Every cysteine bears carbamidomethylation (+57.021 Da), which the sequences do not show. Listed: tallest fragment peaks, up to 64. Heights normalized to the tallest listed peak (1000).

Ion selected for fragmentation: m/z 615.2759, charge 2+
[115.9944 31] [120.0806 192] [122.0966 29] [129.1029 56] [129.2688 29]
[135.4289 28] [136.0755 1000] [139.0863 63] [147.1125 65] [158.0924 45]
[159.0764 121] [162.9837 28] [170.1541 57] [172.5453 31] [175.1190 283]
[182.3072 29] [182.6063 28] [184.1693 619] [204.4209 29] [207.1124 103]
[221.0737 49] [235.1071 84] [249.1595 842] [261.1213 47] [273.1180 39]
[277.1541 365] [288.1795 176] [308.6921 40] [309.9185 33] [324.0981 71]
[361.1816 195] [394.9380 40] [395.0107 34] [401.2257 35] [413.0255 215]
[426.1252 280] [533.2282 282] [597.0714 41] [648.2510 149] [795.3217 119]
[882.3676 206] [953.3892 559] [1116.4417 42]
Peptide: LYASFDGDADR
Estimated confidence: very high
Runners-up: none close
Mods: none; Mass error: +1.0 ppm; Order not fixed by the main ion series: G7-D8, A9-D10
Assigned peaks:
[115.9944 31](?) [120.0806 192](Imm-F) [122.0966 29](?) [129.1029 56](?) [129.2688 29](?)
[135.4289 28](?) [136.0755 1000](Imm-Y) [139.0863 63](?) [147.1125 65](?) [158.0924 45](y1-NH3)
[159.0764 121](internal AS) [162.9837 28](?) [170.1541 57](?) [172.5453 31](?) [175.1190 283](y1)
[182.3072 29](?) [182.6063 28](?) [184.1693 619](?) [204.4209 29](?) [207.1124 103](internal YA-CO)
[221.0737 49](?) [235.1071 84](internal YA) [249.1595 842](a2) [261.1213 47](?) [273.1180 39](y2-NH3)
[277.1541 365](b2) [288.1795 176](?) [308.6921 40](?) [309.9185 33](?) [324.0981 71](?)
[361.1816 195](y3) [394.9380 40](?) [395.0107 34](?) [401.2257 35](?) [413.0255 215](?)
[426.1252 280](?) [533.2282 282](y5) [597.0714 41](?) [648.2510 149](y6) [795.3217 119](y7)
[882.3676 206](y8) [953.3892 559](y9) [1116.4417 42](y10)

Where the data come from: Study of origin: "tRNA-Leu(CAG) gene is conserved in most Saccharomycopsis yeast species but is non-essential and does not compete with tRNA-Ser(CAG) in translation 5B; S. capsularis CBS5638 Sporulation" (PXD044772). The sample was taken from Saccharomycopsis capsularis. Cells from sporulation plates (YM agar, 25°C, 24 days) lysed and digested with LysC/trypsin using the Preomics iST kit, with or without iST column fractionation; C18 nanoLC (60 or 180 min) on Q Exactive, data-dependent top-12 HCD. Sample details: strain: CBS5638; material: cells; treatment: sporulation; time: 24 days; medium: YM agar. The digest was prepared with trypsin. MS instrument: Q Exactive. Fragment peaks have been charge-reduced to 1+ wherever their charge could be determined.